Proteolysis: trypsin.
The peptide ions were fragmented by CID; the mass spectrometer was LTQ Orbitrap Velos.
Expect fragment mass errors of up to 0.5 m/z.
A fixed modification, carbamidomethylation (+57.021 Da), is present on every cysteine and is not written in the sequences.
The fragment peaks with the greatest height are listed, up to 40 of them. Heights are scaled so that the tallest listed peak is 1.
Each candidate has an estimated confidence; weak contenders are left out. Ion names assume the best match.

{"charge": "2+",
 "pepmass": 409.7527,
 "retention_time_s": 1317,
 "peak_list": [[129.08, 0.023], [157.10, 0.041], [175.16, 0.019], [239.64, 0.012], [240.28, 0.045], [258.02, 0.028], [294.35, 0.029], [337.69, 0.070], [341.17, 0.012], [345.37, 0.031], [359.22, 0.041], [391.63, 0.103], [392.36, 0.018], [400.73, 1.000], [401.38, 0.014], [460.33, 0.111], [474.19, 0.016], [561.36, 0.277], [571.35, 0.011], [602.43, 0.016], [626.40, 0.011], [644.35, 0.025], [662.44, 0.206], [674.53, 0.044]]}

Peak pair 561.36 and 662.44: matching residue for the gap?
The step is 101.08; threonine (T) has residue mass 101.05 and matches it.

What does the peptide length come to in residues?
8 residues in total.

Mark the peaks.
460.33 -> y4 | 561.36 -> y5 +T | 662.44 -> y6 +T | 157.10 -> b2 +GV | 258.02 -> b3 +T | 359.22 -> b4 +T | 571.35 -> b6 +LV | 240.28 -> b3-H2O | 341.17 -> b4-H2O | 400.73 -> parent-H2O^2

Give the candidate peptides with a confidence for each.
GVTTLVTK
Probability correct: 99%

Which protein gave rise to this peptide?
ML-like domain-containing protein (BN1723_009383, A0A0G4KNZ3), residues 2716 to 2723 (not unique: other genes encoding it, 4).

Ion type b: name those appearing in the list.
b2, b3, b4 and b6.